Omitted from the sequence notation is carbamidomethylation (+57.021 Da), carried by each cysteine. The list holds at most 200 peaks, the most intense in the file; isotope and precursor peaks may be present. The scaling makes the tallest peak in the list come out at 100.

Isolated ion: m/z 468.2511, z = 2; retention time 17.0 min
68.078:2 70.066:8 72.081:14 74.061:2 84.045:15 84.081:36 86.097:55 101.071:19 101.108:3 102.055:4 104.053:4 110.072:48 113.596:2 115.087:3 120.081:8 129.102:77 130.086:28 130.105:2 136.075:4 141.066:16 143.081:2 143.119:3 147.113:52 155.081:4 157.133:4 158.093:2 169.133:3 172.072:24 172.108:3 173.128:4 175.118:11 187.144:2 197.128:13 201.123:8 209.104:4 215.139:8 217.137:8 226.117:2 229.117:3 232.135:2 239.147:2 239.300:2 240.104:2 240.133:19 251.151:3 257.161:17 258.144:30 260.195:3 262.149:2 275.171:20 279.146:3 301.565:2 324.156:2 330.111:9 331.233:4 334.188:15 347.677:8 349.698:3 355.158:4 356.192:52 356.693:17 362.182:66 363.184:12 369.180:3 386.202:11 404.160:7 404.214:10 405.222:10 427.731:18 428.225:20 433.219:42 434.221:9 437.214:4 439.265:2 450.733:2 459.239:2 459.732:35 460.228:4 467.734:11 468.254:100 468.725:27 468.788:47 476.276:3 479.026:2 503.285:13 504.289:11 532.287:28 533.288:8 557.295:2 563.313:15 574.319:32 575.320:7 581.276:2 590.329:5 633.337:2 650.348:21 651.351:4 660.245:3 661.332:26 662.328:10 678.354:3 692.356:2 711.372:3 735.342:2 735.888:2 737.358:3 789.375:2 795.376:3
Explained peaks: p 2+ = 468.254; y1-H2O = 129.102; b3 = 362.182; L/I immonium = 86.097; y6 2+ = 356.192; y1 = 147.113; H immonium = 110.072; b4 = 433.219; K-NH3 immonium = 84.081; p-NH3 2+ = 459.732; y5 = 574.319; y2-NH3 = 258.144; y1-NH3 = 130.086; b5 = 532.287; b6 = 661.332; y2 = 275.171; Q immonium = 101.071; y2-H2O = 257.161; y6 2+ isotope = 356.693; a1 = 84.045; a3 = 334.188; V immonium = 72.081; y4 = 503.285; a2 = 197.128; b3 isotope = 363.184; y3-H2O = 386.202; a5 = 504.289; y3 = 404.214; a4 = 405.222; b4 isotope = 434.221; y6-NH3 2+ = 347.677; int VE-CO = 201.123; b5 isotope = 533.288; y5 isotope = 575.320; E immonium = 102.055; int HA = 209.104; int HAVE = 437.214; K immonium = 101.108; y6 = 711.372; int VE = 229.117; y5-NH3 2+ = 279.146; int IH = 251.151; y5-NH3 = 557.295; p-H2O 2+ = 459.239; a6 = 633.337; y1-H2O isotope = 130.105
Best candidate: (pyro)-QIHAVEQK (99%)
PTMs: cyclisation to pyroglutamate on the N-terminus; Intensity explained: 71%; Bond coverage: 6 of 7; Measured neutral mass: 934.488 Da; Stretches of unproven order: Q1-I2

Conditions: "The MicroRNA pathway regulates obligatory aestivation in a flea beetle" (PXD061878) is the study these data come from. Origin (species): Psylliodes chrysocephalus. The digesting enzyme was trypsin. Instrument: Q Exactive, HCD.